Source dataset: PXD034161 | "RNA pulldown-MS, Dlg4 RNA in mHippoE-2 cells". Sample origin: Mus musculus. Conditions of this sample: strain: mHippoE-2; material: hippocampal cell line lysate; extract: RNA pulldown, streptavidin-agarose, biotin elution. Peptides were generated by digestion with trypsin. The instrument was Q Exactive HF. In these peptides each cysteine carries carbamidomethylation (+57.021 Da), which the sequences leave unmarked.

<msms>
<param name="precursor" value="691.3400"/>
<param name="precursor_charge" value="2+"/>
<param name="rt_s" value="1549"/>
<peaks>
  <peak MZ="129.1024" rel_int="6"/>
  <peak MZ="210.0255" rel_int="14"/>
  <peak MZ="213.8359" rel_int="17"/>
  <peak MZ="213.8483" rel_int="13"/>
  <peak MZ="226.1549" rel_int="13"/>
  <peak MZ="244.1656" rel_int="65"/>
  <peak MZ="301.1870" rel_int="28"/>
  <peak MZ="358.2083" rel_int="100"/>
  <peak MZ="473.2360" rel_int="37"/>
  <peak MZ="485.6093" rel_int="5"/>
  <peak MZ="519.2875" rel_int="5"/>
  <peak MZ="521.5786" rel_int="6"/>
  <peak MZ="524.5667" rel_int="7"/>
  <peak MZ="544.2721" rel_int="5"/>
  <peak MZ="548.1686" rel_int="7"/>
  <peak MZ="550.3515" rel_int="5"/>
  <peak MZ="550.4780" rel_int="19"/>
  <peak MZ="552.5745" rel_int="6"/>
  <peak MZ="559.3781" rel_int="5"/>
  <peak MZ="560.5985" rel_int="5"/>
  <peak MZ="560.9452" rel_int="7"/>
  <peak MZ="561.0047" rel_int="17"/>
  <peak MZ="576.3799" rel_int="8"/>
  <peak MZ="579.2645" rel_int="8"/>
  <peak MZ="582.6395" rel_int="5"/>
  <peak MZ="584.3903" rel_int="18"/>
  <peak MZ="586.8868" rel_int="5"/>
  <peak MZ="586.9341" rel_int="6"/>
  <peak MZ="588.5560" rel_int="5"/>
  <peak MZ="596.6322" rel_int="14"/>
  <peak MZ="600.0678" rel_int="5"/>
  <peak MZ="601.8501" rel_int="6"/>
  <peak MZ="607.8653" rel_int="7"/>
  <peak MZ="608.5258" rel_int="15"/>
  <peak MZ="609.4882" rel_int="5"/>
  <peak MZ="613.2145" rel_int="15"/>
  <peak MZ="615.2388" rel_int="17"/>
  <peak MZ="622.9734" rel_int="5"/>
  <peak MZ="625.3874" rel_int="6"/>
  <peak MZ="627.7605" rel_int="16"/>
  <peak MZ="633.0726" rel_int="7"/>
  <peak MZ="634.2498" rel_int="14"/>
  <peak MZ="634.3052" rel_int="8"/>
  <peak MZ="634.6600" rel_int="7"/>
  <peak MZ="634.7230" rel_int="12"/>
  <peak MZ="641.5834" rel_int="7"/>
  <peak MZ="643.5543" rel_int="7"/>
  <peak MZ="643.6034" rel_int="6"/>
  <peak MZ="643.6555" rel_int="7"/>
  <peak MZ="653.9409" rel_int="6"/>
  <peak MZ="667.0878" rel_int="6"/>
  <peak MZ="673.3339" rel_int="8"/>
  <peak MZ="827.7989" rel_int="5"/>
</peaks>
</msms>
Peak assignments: {"y_2+ +PK": 244.1656, "y_3+ +N": 358.2083, "y_4+ +D": 473.2360, "y_1-H2O+": 129.1024, "y_2-H2O+": 226.1549}
Best candidate: LFEFDTRDNPK
Match confidence: 85%
Molecular formula: C62H92N16O20 | Monoisotopic mass: 1380.6674 Da | Error: -1.4 ppm | Explained intensity: 34% | Backbone bonds with an ion: 3 of 10 | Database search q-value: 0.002 | Source protein: WD repeat domain phosphoinositide-interacting protein 4 (Wdr45, Q91VM3) | Residues: 135-145 | Taxon: Mus musculus